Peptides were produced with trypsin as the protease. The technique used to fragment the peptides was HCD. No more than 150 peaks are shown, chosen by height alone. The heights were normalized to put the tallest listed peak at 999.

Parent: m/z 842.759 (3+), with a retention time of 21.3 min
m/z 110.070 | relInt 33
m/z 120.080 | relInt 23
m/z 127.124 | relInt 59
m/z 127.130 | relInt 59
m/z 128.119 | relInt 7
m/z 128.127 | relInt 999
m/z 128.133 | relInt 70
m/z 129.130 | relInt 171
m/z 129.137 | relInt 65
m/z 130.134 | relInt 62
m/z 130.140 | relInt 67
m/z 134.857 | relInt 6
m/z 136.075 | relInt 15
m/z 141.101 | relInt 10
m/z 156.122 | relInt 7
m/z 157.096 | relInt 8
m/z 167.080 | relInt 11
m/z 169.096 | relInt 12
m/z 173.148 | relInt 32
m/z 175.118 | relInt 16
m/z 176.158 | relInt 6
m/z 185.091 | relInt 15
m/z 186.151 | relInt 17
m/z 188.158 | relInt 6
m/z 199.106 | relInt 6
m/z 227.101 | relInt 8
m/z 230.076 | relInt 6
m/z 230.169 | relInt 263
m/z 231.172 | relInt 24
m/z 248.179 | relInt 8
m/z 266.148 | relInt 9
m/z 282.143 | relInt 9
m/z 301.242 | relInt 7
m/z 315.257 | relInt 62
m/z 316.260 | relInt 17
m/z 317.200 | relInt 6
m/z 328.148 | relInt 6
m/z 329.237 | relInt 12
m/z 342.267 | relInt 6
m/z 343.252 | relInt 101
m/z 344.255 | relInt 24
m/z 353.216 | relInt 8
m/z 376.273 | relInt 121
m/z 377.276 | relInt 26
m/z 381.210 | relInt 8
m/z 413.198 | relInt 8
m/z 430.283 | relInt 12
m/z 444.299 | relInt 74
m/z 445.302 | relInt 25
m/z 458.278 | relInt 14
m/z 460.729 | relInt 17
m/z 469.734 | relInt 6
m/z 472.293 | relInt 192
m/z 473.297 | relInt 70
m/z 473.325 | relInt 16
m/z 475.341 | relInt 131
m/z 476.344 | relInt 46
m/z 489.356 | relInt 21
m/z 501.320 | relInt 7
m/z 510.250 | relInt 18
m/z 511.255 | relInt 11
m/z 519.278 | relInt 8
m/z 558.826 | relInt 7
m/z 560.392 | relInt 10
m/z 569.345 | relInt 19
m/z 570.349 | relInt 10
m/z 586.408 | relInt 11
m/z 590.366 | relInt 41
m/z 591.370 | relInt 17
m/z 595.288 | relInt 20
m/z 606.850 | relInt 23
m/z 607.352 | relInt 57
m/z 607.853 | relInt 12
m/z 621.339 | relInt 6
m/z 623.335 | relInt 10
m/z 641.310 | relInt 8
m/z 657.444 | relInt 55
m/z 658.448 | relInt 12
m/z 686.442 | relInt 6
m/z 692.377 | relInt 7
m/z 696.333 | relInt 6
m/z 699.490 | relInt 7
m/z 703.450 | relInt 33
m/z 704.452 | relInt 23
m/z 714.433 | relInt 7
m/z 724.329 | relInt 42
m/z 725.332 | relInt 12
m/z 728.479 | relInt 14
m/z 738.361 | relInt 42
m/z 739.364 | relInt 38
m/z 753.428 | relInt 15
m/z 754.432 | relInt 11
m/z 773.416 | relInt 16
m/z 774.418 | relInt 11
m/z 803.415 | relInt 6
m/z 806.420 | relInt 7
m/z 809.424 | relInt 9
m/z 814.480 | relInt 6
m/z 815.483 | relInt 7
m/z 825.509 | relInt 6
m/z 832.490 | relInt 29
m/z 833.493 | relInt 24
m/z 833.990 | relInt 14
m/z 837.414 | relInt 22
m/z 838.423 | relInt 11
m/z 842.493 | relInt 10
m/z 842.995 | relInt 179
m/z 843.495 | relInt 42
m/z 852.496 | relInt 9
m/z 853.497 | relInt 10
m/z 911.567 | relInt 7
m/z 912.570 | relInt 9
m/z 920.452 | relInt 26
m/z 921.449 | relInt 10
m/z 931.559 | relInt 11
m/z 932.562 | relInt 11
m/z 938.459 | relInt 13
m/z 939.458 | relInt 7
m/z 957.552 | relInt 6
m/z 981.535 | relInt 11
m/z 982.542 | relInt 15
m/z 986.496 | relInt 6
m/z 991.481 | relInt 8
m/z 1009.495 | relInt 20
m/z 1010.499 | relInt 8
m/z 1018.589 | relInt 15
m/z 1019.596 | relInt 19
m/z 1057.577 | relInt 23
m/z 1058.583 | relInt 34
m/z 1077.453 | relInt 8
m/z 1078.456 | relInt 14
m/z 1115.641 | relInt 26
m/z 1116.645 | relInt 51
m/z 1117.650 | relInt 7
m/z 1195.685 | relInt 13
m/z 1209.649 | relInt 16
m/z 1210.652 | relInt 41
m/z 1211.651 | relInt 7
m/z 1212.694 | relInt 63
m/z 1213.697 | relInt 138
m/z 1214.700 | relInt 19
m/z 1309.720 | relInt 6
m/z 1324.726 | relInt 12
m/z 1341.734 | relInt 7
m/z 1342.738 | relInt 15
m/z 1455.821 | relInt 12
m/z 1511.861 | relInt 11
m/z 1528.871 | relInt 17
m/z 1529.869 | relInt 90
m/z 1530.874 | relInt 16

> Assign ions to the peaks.
y1+ +K(+229.16) (376.27) | y2+ +L (489.36) | y3+ +A (560.39) | y4+ +P (657.44) | y5+ +A (728.48) | y7+ +ND (957.55) | b1+ +(+229.16)-S (317.20) | b3+ +YD (595.29) | b4+ +E (724.33) | b5+ +I (837.41) | b6+ +T (938.46) | b7+ +A (1009.50) | y10-H2O+ (1210.65) | b6-H2O+ (920.45) | b7-H2O+ (991.48) | a4+ (696.33) | imm Y (136.08) | intact tag (230.17) | reporter ion (127.12) | reporter ion (127.13) | reporter ion (128.13) | reporter ion (128.13) | reporter ion (129.13) | reporter ion (129.14) | reporter ion (130.13) | reporter ion (130.14) | intact tag iso1 (231.17) | y1+ iso1 (377.28) | y4+ iso1 (658.45) | b4+ iso1 (725.33) | b5+ iso1 (838.42) | b6-H2O+ iso1 (921.45) | b6+ iso1 (939.46) | b7+ iso1 (1010.50) | y10-H2O+ iso1 (1211.65)

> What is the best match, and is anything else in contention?
1) (+229.16)-SYDEITAMTGDGVNDAPALK(+229.16) - near certain